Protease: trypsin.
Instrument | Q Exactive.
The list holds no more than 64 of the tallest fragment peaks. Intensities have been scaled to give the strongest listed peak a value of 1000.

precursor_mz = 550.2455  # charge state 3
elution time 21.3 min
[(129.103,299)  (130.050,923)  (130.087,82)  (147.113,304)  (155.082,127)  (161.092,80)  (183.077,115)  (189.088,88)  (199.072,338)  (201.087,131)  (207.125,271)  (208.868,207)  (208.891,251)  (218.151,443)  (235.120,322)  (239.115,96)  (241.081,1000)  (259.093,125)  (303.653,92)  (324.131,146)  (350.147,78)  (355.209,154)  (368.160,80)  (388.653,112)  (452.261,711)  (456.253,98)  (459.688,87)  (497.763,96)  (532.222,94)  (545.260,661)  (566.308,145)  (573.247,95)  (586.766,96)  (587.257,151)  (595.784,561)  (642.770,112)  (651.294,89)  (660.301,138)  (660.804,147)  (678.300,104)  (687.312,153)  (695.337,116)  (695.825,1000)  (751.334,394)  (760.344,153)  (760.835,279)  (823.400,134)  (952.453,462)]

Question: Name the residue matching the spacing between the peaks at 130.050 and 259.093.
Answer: The residue mass of glutamate (E) is 129.043, which matches the gap of 129.043.

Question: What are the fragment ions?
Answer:
129.103 y1-18
130.050 b1
130.087 y1-17
147.113 y1
183.077 internal EA-18
201.087 internal EA
207.125 internal PH-28
218.151 y2
235.120 internal PH
239.115 internal TH
241.081 b2-18
259.093 b2
350.147 internal ETH-18
355.209 y3
368.160 internal ETH
452.261 y4
545.260 y9^2
566.308 y5
595.784 y10^2
651.294 y11-18^2
660.301 y11^2
660.804 y11^2 M+1
687.312 y12-17^2
695.825 y12^2
751.334 y13-18^2
760.344 y13^2
823.400 y7
952.453 y8

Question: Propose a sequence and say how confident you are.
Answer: [+42.0106]-SEAETHEQENPHAK
Confidence in the match: high, 99%